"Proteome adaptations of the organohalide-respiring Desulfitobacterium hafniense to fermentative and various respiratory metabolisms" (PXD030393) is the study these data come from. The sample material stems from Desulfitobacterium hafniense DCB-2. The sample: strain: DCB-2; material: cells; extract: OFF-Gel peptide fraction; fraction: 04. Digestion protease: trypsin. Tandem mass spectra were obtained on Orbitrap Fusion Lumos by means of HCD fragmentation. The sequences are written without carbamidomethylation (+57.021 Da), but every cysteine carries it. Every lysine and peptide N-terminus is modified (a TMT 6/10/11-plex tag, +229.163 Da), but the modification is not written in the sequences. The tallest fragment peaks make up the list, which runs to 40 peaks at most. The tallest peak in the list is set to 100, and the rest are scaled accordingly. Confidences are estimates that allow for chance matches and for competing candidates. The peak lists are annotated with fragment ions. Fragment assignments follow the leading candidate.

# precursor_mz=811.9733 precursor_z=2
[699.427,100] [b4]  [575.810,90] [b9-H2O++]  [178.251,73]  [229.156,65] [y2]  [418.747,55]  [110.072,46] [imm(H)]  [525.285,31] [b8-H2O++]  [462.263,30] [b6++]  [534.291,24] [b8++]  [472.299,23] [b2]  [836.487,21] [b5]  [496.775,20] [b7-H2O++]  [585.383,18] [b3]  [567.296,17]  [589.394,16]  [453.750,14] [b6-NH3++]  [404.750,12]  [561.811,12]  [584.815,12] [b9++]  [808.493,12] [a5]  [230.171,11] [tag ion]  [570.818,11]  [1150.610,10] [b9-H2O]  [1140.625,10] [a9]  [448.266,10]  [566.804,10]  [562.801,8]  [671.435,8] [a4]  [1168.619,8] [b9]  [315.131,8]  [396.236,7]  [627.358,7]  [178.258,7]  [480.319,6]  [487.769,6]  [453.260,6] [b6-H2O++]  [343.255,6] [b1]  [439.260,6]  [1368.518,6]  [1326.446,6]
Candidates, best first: {"IELNHSSGTILPL": "firm"}
Calculated mass: 1621.9242 Da
Matched intensity: 67%
Backbone bonds with an ion: 9 of 12
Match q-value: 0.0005
Protein: PhoH family protein (Dhaf_3602, B8FQT2)
Species: Desulfitobacterium hafniense
Neutral mass: 1621.932 Da
Specificity: one end was not made by the enzyme
Residues whose order the peaks leave open: S7-G8, P12-L13